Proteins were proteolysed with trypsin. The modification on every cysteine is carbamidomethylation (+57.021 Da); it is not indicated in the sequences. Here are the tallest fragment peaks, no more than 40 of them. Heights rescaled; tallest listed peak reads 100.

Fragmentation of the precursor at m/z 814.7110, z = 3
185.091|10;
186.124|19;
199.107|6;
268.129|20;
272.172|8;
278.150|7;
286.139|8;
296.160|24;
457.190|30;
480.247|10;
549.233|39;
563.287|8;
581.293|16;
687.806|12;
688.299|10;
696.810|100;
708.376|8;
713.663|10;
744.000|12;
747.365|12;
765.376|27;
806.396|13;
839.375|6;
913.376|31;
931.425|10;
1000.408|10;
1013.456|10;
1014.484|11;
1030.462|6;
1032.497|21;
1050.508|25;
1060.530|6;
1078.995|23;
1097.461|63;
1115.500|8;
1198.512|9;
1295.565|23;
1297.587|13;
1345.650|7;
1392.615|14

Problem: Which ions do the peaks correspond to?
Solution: 272.172 is y2 +PR, 913.376 is y7, 457.190 is y7 2+, 1000.408 is y8 +S, 1097.461 is y9 +P, 549.233 is y9 2+, 1198.512 is y10 +T, 1295.565 is y11 +P, 1392.615 is y12 +P, 696.810 is y12 2+, 839.375 is y15 2+ +PST, 931.425 is y17 2+ +PS, 1030.462 is y19 2+ +PT, 1078.995 is y20 2+ +P, 185.091 is b2 +PS, 286.139 is b3 +T, 480.247 is b5 +PP, 581.293 is b6 +T, 765.376 is b8 +PS, 1050.508 is b11 +PST, 1345.650 is b14 +PPT, 687.806 is y12-H2O 2+, 688.299 is y12-NH3 2+, 268.129 is b3-H2O, 563.287 is b6-H2O, 747.365 is b8-H2O, 1032.497 is b11-H2O, 199.107 is int(TP), 278.150 is int(TPP-H2O), 296.160 is int(TPP)

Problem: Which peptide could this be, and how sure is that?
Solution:
#1 PSTPPTPSPSTPPTPSPSCCHPR (confidence 99%)